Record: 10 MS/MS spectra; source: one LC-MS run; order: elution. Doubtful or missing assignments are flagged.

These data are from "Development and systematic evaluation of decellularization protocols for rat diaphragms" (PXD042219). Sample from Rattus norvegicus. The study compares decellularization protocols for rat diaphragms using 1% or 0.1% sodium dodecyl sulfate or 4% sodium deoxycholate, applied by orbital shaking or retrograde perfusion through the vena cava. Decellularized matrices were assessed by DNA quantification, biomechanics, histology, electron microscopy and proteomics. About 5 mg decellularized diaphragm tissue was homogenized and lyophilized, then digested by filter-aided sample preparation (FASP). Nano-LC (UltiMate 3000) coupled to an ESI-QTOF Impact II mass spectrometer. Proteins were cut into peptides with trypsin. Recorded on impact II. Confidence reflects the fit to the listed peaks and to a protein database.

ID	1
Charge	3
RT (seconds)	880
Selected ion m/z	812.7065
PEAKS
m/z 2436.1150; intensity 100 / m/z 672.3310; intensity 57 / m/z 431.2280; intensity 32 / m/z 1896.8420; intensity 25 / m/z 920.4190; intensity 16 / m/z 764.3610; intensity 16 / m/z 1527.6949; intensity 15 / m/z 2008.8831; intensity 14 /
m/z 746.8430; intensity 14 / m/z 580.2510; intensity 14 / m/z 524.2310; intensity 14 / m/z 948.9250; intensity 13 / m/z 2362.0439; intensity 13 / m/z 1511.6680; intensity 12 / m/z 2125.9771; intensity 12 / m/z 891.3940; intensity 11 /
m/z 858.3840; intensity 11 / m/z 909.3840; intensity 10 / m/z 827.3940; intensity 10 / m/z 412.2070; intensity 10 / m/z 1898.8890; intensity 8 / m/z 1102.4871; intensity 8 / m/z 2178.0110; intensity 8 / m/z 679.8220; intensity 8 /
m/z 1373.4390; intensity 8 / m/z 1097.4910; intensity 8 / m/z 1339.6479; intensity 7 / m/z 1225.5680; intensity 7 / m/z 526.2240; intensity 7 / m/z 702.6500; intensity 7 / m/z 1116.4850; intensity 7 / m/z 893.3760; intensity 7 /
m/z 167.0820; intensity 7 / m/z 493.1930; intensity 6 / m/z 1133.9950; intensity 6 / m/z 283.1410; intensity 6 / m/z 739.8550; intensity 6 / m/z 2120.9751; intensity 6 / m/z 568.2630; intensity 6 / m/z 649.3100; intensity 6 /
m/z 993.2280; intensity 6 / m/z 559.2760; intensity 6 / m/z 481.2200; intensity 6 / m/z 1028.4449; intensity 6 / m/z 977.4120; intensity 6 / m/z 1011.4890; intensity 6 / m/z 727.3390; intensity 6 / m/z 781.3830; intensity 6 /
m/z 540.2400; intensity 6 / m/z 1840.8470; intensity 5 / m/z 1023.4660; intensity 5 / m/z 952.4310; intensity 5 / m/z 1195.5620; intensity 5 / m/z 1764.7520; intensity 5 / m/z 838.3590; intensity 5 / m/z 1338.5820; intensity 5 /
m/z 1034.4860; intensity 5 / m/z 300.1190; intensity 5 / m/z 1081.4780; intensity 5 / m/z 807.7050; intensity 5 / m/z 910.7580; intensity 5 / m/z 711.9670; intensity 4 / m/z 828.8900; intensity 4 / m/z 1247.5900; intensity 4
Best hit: GPSGP[Oxidation]QGPSGAP[Oxidation]GP[Oxidation]KGNSGEP[Oxidation]GAP[Oxidation]GNK
Certainty: doubtful, 20%
Runners-up: GP[Oxidation]SGPQGPSGAP[Oxidation]GP[Oxidation]KGNSGEP[Oxidation]GAP[Oxidation]GNK (doubtful, 15%)
Observed mass: 2435.098 Da
Labelled peaks, taking the likeliest candidate: 300.1190 internal GEP[Oxidation]; 431.2280 y(4); 526.2240 internal P[Oxidation]GAP[Oxidation]GN; 540.2400 b(6); 559.2760 y(6); 672.3310 y(7); 764.3610 y(16)(2+); 838.3590 b(10); 858.3840 y(9); 891.3940 b(11)-H2O; 909.3840 b(11); 920.4190 y(20)(2+); 948.9250 y(21)(2+); 1116.4850 y(12); 1339.6479 y(14)-H2O; 1527.6949 y(16); 1764.7520 b(20); 1896.8420 y(21); 2120.9751 y(23)-NH3; 2178.0110 y(24)-NH3; 2362.0439 y(26)-NH3

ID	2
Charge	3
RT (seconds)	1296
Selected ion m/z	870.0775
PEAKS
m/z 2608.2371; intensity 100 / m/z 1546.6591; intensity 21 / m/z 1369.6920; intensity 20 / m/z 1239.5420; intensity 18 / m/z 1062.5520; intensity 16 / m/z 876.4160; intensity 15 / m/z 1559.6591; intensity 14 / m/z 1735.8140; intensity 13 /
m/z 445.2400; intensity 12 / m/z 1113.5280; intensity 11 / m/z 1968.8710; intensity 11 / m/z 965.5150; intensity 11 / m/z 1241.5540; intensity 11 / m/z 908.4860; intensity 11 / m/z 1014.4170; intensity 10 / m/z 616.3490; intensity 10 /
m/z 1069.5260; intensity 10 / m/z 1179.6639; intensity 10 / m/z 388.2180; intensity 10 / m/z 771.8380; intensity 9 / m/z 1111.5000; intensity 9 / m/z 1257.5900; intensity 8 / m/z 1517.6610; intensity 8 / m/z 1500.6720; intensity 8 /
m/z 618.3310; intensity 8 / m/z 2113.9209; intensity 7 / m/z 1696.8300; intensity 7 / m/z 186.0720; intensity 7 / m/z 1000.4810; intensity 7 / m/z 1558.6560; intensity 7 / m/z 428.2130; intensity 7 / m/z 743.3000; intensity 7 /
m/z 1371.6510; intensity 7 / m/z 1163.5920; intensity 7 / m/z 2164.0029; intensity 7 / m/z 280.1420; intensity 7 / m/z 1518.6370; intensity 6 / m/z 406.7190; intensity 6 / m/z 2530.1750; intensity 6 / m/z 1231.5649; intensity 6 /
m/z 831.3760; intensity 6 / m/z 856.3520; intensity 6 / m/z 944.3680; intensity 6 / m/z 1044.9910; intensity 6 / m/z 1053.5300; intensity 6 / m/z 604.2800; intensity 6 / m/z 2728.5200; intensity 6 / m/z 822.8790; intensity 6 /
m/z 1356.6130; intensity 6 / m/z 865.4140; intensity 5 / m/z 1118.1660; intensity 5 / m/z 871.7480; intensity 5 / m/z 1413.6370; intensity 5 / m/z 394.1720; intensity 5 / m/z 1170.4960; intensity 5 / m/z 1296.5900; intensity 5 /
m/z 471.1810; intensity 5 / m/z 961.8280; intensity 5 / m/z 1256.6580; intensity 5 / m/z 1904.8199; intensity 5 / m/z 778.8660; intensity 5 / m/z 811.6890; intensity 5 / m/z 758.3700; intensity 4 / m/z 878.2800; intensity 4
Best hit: GDRGENGSP[Oxidation]GAPGAP[Oxidation]GHPGPP[Oxidation]GPVGPSGK
Certainty: doubtful, 30%
Observed mass: 2607.211 Da
Labelled peaks: 388.2180 y(4); 428.2130 y(5)-NH3; 445.2400 y(5); 908.4860 y(10); 965.5150 y(11); 1014.4170 b(11); 1062.5520 y(12); 1231.5649 b(28)(2+); 1239.5420 b(14); 1256.6580 y(14); 1369.6920 y(15); 1546.6591 b(17); 2164.0029 b(24); 2608.2371 precursor

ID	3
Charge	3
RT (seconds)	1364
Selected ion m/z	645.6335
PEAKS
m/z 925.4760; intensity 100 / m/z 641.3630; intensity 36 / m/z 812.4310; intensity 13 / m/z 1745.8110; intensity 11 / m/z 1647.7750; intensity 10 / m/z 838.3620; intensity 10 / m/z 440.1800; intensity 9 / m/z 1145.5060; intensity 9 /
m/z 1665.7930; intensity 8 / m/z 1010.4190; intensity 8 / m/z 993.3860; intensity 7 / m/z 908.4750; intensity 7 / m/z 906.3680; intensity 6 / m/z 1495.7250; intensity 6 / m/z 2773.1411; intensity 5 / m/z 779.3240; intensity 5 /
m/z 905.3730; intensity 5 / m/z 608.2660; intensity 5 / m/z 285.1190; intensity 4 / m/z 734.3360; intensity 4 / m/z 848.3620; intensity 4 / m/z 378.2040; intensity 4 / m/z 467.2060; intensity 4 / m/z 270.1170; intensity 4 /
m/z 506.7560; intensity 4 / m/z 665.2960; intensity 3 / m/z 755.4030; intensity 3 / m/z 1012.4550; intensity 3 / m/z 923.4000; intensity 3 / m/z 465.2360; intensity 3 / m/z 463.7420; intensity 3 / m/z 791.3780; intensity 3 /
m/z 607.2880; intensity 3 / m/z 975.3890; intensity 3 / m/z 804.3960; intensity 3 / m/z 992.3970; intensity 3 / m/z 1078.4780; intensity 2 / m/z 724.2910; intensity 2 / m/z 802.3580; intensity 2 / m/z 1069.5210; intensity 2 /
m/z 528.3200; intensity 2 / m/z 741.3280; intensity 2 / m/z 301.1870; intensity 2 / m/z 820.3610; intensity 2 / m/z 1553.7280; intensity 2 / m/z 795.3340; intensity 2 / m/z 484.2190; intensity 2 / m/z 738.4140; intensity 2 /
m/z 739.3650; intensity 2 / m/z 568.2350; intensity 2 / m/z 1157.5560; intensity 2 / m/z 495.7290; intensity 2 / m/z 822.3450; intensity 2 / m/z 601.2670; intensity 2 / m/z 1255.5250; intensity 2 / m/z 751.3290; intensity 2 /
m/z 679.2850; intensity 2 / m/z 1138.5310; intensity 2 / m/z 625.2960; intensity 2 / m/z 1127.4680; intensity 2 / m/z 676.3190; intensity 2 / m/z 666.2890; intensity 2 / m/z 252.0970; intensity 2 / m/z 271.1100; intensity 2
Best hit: DGPP[Oxidation]GPAGNSGSP[Oxidation]GNP[Oxidation]GVAGPK
Certainty: leaning, 70%
Observed mass: 1933.879 Da
Labelled peaks: 252.0970 b(3)-H2O; 285.1190 internal P[Oxidation]GN; 301.1870 y(3); 378.2040 y(8)(2+); 440.1800 b(5); 484.2190 internal PAGNSG; 506.7560 y(11)(2+); 528.3200 y(6); 607.2880 y(21)(3+); 608.2660 b(7); 641.3630 y(7); 665.2960 b(8); 739.3650 y(17)-H2O(2+); 755.4030 y(8); 779.3240 b(9); 812.4310 y(9); 848.3620 b(10)-H2O; 905.3730 b(11)-H2O; 906.3680 b(11)-NH3; 923.4000 b(11); 925.4760 y(10); 992.3970 b(12)-H2O; 993.3860 b(12)-NH3; 1010.4190 b(12); 1069.5210 y(12); 1138.5310 y(13)-H2O; 1495.7250 y(17); 1647.7750 y(19)-H2O; 1665.7930 y(19); 1745.8110 y(20)-NH3

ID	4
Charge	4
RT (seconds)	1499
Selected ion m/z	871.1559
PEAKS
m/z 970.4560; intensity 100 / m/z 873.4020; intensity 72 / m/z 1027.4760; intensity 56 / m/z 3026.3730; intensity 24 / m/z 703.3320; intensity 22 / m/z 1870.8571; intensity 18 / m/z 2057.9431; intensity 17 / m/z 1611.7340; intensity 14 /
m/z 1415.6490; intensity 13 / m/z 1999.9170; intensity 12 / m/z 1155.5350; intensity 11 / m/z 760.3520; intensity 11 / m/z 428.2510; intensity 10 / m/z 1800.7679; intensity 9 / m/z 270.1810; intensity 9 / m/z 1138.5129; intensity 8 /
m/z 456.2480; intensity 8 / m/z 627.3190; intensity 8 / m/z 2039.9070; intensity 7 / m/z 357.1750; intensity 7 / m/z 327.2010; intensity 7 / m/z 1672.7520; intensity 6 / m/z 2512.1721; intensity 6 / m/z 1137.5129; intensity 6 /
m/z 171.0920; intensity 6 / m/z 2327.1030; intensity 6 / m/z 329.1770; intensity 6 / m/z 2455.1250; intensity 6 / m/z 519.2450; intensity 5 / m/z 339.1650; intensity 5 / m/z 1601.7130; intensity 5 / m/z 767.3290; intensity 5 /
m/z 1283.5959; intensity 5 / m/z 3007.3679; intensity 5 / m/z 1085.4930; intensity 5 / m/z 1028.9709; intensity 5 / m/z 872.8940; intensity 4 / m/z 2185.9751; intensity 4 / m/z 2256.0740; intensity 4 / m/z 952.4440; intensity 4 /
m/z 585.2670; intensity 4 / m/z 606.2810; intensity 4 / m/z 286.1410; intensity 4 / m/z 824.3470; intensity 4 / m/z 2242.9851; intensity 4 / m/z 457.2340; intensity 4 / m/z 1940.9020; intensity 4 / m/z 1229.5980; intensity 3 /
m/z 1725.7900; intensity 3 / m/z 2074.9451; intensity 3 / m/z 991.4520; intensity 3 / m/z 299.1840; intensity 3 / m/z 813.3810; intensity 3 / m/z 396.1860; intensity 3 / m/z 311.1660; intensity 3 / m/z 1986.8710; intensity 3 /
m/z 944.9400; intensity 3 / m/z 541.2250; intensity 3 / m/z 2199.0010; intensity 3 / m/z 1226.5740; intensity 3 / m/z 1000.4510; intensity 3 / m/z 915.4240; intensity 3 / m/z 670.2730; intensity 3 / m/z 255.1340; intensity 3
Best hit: no confident match
Observed mass: 3480.594 Da

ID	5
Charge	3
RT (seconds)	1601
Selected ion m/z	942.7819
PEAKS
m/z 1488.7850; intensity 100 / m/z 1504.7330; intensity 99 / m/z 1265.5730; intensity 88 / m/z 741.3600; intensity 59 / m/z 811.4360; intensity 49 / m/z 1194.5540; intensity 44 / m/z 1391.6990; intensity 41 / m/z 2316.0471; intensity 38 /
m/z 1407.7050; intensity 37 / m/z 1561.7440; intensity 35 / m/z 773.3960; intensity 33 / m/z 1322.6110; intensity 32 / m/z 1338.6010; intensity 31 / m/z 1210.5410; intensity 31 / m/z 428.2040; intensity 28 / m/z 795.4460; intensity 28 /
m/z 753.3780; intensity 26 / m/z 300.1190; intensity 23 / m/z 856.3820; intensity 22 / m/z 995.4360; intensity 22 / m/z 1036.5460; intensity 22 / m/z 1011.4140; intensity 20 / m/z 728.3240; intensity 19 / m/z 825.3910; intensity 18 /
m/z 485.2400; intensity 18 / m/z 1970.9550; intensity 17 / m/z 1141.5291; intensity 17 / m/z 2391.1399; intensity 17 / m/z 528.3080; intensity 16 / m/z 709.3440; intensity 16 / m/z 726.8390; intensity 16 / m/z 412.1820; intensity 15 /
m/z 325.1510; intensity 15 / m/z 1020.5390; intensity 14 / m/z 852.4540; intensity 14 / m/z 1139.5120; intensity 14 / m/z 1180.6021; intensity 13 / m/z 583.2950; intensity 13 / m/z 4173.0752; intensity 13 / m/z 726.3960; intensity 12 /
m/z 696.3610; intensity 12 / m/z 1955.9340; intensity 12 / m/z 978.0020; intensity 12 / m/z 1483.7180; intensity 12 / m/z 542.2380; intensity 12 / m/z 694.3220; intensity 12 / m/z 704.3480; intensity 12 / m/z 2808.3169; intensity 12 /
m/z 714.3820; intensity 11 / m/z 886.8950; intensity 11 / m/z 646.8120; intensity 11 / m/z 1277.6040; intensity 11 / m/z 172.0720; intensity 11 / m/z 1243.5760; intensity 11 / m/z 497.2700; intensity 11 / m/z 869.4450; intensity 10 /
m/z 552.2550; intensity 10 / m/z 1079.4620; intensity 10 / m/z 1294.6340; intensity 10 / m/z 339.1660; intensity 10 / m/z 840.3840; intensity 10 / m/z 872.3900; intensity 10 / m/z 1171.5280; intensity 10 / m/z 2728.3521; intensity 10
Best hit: GAP[Oxidation]GEKGEGGPP[Oxidation]GAAGPP[Oxidation]GGSGP[Oxidation]AGPP[Oxidation]GPQGVK
Certainty: doubtful, 15%
Runners-up: GAP[Oxidation]GEKGEGGPP[Oxidation]GAAGPP[Oxidation]GGSGPAGPP[Oxidation]GP[Oxidation]QGVK (doubtful, 10%)
Observed mass: 2825.324 Da
Labelled peaks, taking the likeliest candidate: 300.1190 internal P[Oxidation]GE; 325.1510 internal GGPP[Oxidation]; 339.1660 internal PP[Oxidation]GA; 412.1820 internal PP[Oxidation]GGS; 485.2400 internal P[Oxidation]GEKG; 528.3080 y(5); 704.3480 y(16)(2+); 795.4460 y(8); 852.4540 y(9); 856.3820 b(10); 886.8950 b(22)-H2O(2+); 1036.5460 y(11); 1180.6021 y(13); 1194.5540 b(14); 1265.5730 b(15); 1277.6040 y(15)-NH3; 1294.6340 y(15); 1322.6110 b(16); 1407.7050 y(16); 1504.7330 y(17); 1561.7440 y(18); 1970.9550 y(23)

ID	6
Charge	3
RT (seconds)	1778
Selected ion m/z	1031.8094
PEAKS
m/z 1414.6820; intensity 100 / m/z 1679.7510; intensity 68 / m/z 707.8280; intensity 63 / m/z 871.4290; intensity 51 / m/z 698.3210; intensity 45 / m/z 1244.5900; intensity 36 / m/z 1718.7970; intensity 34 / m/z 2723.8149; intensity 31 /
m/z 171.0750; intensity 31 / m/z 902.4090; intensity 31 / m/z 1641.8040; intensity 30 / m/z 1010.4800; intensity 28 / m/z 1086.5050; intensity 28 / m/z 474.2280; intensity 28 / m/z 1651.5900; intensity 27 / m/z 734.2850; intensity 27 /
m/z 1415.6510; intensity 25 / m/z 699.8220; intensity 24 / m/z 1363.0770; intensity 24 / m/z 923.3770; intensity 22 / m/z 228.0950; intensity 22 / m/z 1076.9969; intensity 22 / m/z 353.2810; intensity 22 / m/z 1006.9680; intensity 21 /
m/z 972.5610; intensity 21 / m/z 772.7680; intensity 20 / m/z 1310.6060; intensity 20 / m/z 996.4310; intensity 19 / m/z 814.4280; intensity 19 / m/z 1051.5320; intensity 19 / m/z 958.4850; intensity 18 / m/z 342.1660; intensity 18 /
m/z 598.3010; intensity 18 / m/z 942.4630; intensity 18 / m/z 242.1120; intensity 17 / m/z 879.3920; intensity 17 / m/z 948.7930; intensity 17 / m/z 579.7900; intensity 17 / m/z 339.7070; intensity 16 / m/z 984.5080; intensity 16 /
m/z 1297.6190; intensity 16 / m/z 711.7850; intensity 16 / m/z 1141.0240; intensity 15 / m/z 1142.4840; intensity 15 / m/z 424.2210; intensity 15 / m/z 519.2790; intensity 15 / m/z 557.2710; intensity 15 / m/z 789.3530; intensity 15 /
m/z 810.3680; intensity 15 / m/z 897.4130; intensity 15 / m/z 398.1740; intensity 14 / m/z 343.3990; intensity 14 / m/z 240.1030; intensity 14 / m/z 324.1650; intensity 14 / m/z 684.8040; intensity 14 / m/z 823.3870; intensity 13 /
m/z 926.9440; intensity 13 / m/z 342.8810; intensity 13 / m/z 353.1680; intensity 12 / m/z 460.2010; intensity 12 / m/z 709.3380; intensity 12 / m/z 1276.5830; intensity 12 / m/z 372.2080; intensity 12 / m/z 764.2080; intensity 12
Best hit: GP[Oxidation]SGAP[Oxidation]GPDGNKGEAGAVGAP[Oxidation]GSAGASGP[Oxidation]GGLP[Oxidation]GER
Certainty: doubtful, 25%
Runners-up: GPSGAP[Oxidation]GP[Oxidation]DGNKGEAGAVGAP[Oxidation]GSAGASGP[Oxidation]GGLP[Oxidation]GER (doubtful, 10%)
Observed mass: 3092.406 Da
Labelled peaks, taking the likeliest candidate: 171.0750 b(2); 242.1120 internal GAP[Oxidation]; 474.2280 y(4); 707.8280 y(16)(2+); 871.4290 y(9); 1086.5050 y(12); 1244.5900 y(14); 1310.6060 b(32)(2+); 1414.6820 y(16); 1641.8040 y(19); 1679.7510 b(20)

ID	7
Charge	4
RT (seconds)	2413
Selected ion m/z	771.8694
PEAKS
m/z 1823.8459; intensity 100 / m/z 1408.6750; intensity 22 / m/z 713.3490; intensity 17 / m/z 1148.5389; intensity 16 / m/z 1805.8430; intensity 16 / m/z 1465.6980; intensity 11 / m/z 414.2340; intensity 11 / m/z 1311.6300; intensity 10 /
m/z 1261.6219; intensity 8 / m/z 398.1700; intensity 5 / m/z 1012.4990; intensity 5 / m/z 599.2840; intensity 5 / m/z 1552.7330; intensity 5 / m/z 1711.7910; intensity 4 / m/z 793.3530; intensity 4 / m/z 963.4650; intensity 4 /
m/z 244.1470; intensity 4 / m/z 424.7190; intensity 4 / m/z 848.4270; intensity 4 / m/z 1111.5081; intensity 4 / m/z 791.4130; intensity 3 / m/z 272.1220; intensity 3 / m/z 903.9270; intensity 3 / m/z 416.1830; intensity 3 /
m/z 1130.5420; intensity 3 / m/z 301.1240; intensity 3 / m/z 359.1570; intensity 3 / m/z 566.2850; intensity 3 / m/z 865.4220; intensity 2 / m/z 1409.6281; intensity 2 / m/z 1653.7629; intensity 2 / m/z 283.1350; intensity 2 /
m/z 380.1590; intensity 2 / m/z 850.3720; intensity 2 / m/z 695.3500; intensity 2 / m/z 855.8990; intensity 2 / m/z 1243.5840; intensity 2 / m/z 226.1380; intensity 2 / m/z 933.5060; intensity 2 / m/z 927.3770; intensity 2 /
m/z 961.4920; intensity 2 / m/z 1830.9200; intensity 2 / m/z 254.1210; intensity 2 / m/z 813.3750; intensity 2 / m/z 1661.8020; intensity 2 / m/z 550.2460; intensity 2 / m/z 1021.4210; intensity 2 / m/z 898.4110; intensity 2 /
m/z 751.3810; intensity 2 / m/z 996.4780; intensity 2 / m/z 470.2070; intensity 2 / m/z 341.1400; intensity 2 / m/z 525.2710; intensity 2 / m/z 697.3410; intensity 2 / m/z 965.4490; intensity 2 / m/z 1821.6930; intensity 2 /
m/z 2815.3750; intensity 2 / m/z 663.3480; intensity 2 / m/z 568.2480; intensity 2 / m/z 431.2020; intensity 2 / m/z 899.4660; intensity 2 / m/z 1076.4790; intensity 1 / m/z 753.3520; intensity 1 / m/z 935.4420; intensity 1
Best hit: GDAGPP[Oxidation]GPQGLQGIP[Oxidation]GTSGPP[Oxidation]GENGKP[Oxidation]GEP[Oxidation]GPK
Certainty: doubtful, 35%
Observed mass: 3083.448 Da
Labelled peaks: 359.1570 internal P[Oxidation]GTS; 380.1590 b(5)-H2O; 398.1700 b(5); 414.2340 y(4); 525.2710 y(5)-H2O; 599.2840 internal P[Oxidation]GENGK; 713.3490 y(7); 793.3530 b(9); 850.3720 b(10); 855.8990 y(18)(2+); 903.9270 y(19)-NH3(2+); 963.4650 b(11); 1012.4990 y(10); 1130.5420 b(13)-H2O; 1148.5389 b(13); 1261.6219 b(14); 1311.6300 y(13); 1408.6750 y(14); 1465.6980 y(15); 1552.7330 y(16); 1653.7629 y(17); 1805.8430 y(19)-H2O; 1823.8459 y(19)

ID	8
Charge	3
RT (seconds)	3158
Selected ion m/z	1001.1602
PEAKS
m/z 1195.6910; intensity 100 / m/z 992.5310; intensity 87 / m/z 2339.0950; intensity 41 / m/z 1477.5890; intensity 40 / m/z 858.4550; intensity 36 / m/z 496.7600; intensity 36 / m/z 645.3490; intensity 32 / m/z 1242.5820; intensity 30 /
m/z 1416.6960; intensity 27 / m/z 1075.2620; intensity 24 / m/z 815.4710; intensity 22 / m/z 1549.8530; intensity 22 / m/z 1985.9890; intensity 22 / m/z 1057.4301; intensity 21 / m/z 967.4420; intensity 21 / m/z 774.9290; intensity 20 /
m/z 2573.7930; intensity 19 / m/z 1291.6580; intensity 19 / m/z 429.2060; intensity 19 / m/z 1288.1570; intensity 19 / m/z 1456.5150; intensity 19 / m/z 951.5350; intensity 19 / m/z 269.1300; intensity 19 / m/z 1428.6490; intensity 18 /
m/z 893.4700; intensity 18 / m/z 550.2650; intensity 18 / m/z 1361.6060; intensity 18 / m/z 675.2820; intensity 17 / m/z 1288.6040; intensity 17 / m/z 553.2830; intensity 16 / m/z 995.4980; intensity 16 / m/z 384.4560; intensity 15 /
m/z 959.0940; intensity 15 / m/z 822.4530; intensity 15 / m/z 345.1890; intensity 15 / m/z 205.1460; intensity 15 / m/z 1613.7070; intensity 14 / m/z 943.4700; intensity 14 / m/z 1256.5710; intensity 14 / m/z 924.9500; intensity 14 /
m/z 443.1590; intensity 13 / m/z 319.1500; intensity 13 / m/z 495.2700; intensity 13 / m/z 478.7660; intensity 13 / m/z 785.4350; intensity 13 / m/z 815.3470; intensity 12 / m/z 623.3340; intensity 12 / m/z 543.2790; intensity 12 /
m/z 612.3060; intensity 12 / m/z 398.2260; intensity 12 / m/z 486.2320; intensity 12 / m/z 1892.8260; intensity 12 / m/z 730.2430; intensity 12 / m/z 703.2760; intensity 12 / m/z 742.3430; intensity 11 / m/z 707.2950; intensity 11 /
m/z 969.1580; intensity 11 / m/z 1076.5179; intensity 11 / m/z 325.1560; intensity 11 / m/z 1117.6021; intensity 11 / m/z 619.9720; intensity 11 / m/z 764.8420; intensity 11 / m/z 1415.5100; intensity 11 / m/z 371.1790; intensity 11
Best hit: not identified
Observed mass: 3000.459 Da

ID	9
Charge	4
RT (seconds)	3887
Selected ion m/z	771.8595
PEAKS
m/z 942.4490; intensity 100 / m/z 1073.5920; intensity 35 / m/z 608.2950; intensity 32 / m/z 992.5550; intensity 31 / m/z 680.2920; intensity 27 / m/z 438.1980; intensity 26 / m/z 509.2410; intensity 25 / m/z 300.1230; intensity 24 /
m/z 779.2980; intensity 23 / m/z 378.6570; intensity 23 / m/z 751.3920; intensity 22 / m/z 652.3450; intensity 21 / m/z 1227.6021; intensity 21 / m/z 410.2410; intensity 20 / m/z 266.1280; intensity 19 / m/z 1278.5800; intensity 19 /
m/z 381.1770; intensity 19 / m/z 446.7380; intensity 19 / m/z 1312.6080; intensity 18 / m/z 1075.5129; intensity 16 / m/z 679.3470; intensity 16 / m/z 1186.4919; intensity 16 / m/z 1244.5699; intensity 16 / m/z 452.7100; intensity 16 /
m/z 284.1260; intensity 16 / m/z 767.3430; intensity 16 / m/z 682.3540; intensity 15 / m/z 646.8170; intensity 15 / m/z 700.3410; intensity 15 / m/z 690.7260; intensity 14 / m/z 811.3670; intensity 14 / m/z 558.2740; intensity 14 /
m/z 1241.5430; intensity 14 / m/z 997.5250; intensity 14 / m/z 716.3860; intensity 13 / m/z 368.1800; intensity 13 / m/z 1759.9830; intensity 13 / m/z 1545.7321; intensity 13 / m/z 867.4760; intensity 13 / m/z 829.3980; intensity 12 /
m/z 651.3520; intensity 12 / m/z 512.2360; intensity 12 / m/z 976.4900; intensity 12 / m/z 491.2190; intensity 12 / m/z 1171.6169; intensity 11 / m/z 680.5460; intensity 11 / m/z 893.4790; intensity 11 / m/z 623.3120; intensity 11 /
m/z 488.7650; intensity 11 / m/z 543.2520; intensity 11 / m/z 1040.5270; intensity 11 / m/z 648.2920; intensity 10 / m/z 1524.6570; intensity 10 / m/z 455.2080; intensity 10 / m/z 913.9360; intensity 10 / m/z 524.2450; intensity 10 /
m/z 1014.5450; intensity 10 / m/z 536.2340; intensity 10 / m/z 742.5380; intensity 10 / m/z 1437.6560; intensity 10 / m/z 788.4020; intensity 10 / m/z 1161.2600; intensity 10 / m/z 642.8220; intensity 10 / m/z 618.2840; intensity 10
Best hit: GLP[Oxidation]GPP[Oxidation]GAP[Oxidation]GPQGFQGPP[Oxidation]GEPGEP[Oxidation]GASGPMGPR
Certainty: doubtful, 25%
Runners-up: GLP[Oxidation]GP[Oxidation]PGAP[Oxidation]GPQGFQGPPGEP[Oxidation]GEP[Oxidation]GASGPMGPR (doubtful, 5%)
Observed mass: 3083.409 Da
Labelled peaks, taking the likeliest candidate: 608.2950 b(7); 679.3470 b(8); 767.3430 precursor-H2O(4+); 811.3670 y(17)(2+); 829.3980 y(9); 942.4490 y(10); 1524.6570 y(16)

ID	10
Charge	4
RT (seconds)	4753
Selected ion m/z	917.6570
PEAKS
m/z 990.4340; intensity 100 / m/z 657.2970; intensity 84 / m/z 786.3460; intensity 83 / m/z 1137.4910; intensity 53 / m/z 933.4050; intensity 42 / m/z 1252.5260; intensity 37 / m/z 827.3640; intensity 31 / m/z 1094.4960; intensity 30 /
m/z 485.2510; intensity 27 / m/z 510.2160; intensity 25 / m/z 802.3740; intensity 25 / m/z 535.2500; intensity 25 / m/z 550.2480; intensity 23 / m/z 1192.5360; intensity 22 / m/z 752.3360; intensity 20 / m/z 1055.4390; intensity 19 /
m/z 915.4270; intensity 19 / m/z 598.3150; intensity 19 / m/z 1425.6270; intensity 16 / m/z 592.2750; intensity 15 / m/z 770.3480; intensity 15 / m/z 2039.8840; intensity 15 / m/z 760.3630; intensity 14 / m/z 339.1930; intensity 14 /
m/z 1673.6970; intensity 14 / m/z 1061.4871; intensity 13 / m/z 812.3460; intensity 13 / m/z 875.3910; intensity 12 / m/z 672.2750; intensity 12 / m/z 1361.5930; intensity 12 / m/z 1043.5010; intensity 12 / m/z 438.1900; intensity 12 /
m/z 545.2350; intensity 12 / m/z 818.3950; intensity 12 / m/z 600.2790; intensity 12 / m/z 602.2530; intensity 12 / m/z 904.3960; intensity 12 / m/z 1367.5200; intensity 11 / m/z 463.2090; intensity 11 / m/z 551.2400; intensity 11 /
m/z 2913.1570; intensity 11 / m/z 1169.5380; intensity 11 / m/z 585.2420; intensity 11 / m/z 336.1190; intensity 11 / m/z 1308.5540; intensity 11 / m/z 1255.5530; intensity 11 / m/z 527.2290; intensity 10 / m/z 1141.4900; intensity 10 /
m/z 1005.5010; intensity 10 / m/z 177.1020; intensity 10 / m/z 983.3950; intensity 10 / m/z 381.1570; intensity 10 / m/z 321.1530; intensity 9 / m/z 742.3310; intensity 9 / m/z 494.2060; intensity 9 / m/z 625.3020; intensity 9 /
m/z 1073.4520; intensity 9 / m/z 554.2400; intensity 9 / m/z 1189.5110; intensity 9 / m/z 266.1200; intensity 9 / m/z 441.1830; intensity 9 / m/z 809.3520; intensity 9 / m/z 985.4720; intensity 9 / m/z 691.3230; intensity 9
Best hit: GSQGSQGPAGPP[Oxidation]GPP[Oxidation]GPP[Oxidation]GPP[Oxidation]GVSGGGYDFGFEGDFYR
Certainty: doubtful, 25%
Observed mass: 3666.599 Da
Labelled peaks: 321.1530 y(2)-NH3; 336.1190 internal GYD; 485.2510 y(3); 527.2290 b(6)-H2O; 535.2500 internal PP[Oxidation]GPP[Oxidation]G; 545.2350 b(6); 600.2790 y(4); 602.2530 b(7); 657.2970 y(5); 752.3360 b(9)-H2O; 770.3480 b(9); 786.3460 y(6); 809.3520 b(10)-H2O; 827.3640 b(10); 933.4050 y(7); 990.4340 y(8); 1094.4960 b(13); 1137.4910 y(9); 1252.5260 y(10); 1361.5930 b(16); 1673.6970 y(15); 2039.8840 y(19)